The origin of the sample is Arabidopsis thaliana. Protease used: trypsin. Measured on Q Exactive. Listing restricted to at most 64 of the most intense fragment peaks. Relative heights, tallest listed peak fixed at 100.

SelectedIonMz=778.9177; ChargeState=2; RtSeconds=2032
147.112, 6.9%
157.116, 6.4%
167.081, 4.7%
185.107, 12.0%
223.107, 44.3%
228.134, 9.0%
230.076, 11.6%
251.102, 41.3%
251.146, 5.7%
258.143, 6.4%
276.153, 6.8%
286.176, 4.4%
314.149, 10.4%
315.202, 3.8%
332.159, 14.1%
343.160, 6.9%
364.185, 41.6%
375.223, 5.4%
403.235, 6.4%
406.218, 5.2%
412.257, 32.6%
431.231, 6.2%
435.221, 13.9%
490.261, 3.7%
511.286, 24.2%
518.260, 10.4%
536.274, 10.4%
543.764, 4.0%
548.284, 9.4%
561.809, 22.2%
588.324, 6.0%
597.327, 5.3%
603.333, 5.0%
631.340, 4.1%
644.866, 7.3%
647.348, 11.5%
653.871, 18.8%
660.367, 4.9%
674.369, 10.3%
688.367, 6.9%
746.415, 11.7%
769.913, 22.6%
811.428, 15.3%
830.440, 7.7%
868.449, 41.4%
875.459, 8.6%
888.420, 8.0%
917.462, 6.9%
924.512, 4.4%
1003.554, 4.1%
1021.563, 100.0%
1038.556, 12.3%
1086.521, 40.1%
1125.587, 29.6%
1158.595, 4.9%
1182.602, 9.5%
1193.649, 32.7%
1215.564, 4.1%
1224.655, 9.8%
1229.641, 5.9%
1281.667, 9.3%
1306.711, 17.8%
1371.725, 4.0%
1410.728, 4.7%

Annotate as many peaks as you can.
147.112: y1, 223.107: a2, 251.102: b2, 258.143: y2-H2O, 276.153: y2, 286.176: int(LAT), 364.185: b3, 375.223: y3, 406.218: y7^2, 435.221: b4, 511.286: y9^2, 518.260: b5-H2O, 536.274: b5, 548.284: int(PLHAE), 561.809: y10^2, 588.324: y11-H2O^2, 597.327: y11^2, 603.333: y5, 644.866: y12-H2O^2, 647.348: int(PLHAEV), 653.871: y12^2, 674.369: y6, 769.913: parent-H2O^2, 811.428: y7, 924.512: y8, 1003.554: y9-H2O, 1021.563: y9, 1182.602: b11, 1193.649: y11, 1410.728: b13

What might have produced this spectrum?
SYLATPLHAEVVEK (prob. 0.99)

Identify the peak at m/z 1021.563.
The peak at m/z 1021.563 is the ion y9, which here means the last 9 residues (PLHAEVVEK), charge 1+.

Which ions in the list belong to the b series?
b2, b3, b4, b5, b11 and b13.